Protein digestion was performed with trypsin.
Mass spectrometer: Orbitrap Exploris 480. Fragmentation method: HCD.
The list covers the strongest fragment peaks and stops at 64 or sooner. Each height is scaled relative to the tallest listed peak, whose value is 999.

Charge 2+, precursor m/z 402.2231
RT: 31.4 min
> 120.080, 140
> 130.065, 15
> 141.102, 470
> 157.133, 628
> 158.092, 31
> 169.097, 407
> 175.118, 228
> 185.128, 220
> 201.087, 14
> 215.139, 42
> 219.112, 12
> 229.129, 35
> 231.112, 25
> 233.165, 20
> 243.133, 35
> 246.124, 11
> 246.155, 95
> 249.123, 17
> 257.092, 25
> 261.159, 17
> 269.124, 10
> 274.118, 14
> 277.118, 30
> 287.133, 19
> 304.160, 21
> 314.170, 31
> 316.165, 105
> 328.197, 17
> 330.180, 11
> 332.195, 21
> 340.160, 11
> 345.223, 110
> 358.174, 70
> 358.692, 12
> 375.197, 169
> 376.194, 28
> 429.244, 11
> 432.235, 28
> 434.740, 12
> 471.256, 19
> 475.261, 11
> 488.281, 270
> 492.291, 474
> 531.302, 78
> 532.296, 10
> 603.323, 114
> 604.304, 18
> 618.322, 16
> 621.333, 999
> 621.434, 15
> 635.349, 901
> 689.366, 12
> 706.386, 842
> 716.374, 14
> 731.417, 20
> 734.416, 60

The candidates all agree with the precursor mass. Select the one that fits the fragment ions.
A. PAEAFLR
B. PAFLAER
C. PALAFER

Candidate B: PAFLAER. Matching b and y ions: 4 for A, 9 for B and 5 for C.

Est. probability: 0.99
Fragment assignments:
175.12,y1
304.16,y2
375.20,y3
488.28,y4
635.35,y5
706.39,y6
169.10,b2
316.17,b3
429.24,b4
158.09,y1-NH3
287.13,y2-NH3
358.17,y3-NH3
471.26,y4-NH3
618.32,y5-NH3
689.37,y6-NH3
141.10,a2
157.13,int LA-CO
185.13,int LA
201.09,int AE
219.11,int AF
233.17,int FL-CO
261.16,int FL
314.17,int LAE
332.20,int AFL
120.08,imm(F)